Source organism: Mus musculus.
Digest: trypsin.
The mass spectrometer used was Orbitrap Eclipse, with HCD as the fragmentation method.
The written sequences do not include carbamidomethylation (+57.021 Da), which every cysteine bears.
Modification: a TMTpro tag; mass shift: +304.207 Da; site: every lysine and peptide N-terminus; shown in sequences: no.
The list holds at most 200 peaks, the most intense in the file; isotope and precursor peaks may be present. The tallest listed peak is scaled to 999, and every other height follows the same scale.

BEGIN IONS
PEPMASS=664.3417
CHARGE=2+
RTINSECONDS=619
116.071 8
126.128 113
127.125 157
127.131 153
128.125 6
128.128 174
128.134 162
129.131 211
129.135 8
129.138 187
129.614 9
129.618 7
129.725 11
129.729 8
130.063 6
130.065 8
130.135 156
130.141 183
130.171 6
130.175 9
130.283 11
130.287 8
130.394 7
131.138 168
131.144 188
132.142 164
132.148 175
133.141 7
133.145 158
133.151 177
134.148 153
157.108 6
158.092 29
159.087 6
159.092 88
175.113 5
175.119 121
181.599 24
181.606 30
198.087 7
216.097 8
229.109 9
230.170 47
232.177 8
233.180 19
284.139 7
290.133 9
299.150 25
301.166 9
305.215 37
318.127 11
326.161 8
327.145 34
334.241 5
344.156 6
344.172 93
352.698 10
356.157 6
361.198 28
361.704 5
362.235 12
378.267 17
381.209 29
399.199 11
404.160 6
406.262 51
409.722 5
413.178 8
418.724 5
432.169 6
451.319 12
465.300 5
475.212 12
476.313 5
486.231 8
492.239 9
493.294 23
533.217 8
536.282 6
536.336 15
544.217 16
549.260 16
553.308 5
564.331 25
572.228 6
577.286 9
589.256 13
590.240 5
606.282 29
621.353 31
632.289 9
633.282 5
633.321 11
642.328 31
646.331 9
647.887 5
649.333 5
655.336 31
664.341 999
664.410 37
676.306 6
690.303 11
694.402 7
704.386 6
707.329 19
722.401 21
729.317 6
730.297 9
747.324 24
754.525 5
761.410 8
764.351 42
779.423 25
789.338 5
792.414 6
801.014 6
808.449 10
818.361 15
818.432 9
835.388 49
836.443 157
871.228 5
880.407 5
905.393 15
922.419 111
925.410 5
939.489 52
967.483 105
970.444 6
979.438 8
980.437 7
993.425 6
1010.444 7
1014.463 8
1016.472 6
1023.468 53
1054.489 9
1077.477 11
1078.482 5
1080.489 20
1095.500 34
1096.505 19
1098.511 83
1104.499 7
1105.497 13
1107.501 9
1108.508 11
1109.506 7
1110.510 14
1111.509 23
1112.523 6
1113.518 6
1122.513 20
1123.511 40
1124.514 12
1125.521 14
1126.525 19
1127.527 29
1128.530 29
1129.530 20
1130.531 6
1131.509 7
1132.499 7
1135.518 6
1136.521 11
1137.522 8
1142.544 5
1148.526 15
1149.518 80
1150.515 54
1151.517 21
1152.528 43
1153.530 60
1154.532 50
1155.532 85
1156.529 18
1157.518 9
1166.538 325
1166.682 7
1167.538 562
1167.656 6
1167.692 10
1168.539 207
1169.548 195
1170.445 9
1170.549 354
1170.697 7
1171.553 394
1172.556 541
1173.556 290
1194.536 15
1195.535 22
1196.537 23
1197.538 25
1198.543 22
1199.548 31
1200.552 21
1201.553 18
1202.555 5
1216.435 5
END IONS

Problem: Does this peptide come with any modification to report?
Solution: None.

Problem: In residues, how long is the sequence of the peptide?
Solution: 10 residues in total.

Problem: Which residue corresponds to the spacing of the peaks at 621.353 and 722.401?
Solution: The distance between the peaks is 101.048, which fits the residue mass of threonine (T), 101.048.

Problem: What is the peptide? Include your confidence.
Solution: TSAGTGGMWR
How sure: 99%
Other possibilities: none found

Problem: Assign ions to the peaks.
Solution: {"126.128": "tag reporter", "127.125": "tag reporter", "127.131": "tag reporter", "128.125": "tag reporter", "128.128": "tag reporter", "128.134": "tag reporter", "129.131": "tag reporter", "129.135": "tag reporter", "129.138": "tag reporter", "130.135": "tag reporter", "130.141": "tag reporter", "131.138": "tag reporter", "131.144": "tag reporter", "132.142": "tag reporter", "132.148": "tag reporter", "133.141": "tag reporter", "133.145": "tag reporter", "133.151": "tag reporter", "134.148": "tag reporter", "157.108": "y1-H2O", "158.092": "y1-NH3", "159.092": "imm W", "175.119": "y1", "198.087": "int(SAG-H2O)", "216.097": "int(SAG)", "305.215": "cleaved tag", "344.172": "y2-NH3", "361.198": "y2", "378.267": "a1", "406.262": "b1", "432.169": "int(GGMW)", "465.300": "a2", "475.212": "y3-NH3", "492.239": "y3", "493.294": "b2", "536.336": "a3", "549.260": "y4", "564.331": "b3", "589.256": "y5-NH3", "606.282": "y5", "621.353": "b4", "655.336": "precursor-H2O^2+", "664.341": "precursor^2+", "690.303": "y6-NH3", "694.402": "a5", "704.386": "b5-H2O", "707.329": "y6", "722.401": "b5", "747.324": "y7-NH3", "761.410": "b6-H2O", "764.351": "y7", "779.423": "b6", "808.449": "a7", "818.361": "y8-NH3", "818.432": "b7-H2O", "835.388": "y8", "836.443": "b7", "905.393": "y9-NH3", "922.419": "y9", "939.489": "a8", "967.483": "b8"}

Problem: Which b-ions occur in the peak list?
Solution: b1, b2, b3, b4, b5, b6, b7 and b8.